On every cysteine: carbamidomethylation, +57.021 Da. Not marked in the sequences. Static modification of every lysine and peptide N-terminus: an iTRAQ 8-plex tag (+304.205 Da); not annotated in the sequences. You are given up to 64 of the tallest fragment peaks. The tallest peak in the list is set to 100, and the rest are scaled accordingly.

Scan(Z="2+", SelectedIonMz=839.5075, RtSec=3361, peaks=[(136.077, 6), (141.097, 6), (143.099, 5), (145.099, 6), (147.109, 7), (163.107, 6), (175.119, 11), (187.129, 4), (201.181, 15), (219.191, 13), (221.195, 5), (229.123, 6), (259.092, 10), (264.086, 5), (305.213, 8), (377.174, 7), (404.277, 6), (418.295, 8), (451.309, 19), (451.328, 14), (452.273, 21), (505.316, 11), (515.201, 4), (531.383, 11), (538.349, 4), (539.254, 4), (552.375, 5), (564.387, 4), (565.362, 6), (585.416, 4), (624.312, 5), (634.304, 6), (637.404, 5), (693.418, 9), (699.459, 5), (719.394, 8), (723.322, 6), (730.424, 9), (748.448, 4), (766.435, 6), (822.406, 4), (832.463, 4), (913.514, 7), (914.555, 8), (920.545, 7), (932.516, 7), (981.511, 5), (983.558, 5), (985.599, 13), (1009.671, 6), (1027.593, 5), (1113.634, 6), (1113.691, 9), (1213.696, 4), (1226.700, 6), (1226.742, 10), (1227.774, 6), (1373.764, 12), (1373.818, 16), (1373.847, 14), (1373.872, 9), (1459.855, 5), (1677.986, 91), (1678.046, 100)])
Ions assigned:
- 175.12: y1
- 305.21: tag ion
- 452.27: b1
- 565.36: b2
- 585.42: y5
- 693.42: b3
- 914.56: y8
- 985.60: y9
- 1226.74: y11
Proposed sequence: FLQAESLLLLAR
Probability correct: 90%
Modified residues: only the fixed ones
Formula: C71[13C]7H132N19[15N]O20
Mass error: -7.6 ppm
Cleavages seen: 6 of 11
Residues the ladder does not order: E5-L7, L8-A11

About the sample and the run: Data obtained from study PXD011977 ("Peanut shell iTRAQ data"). Organism of origin: Arachis hypogaea. The sample: run type: fraction series; material: shell; extract: high-pH reversed-phase peptide fraction; itraq channels: mixed treatment conditions. The peptides result from digestion with trypsin. For these measurements the instrument was TripleTOF 5600.